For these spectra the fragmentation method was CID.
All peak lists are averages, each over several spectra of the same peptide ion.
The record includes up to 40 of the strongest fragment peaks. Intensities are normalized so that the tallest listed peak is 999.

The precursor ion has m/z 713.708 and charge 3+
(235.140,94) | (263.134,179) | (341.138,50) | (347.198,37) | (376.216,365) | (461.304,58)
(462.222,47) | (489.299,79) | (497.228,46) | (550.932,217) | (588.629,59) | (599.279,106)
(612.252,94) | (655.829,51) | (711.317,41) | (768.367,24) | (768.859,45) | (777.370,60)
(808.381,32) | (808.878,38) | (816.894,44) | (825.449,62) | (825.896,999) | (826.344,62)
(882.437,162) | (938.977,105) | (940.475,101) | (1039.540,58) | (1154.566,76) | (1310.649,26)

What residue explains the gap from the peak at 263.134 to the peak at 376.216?
The peaks are 113.082 apart, matching leucine or isoleucine (L/I) with residue mass 113.084.

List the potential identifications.
YVLLPQDGVDVDILHDATR (99%)

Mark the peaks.
235.140 = a_2+; 263.134 = b_2+; 341.138 = int. PQD; 347.198 = y_3+; 376.216 = b_3+; 461.304 = a_4+; 462.222 = y_4+; 489.299 = b_4+; 497.228 = int. PQDGV; 588.629 = y_16+++; 599.279 = y_5+; 612.252 = int. PQDGVD; 655.829 = y_12++; 768.367 = y_14-H2O++; 768.859 = y_14-NH3++; 777.370 = y_14++; 816.894 = y_15-H2O++; 825.449 = y_7+; 825.896 = y_15++; 882.437 = y_16++; 938.977 = y_17++; 940.475 = y_8+; 1039.540 = y_9+; 1154.566 = y_10+; 1310.649 = y_12+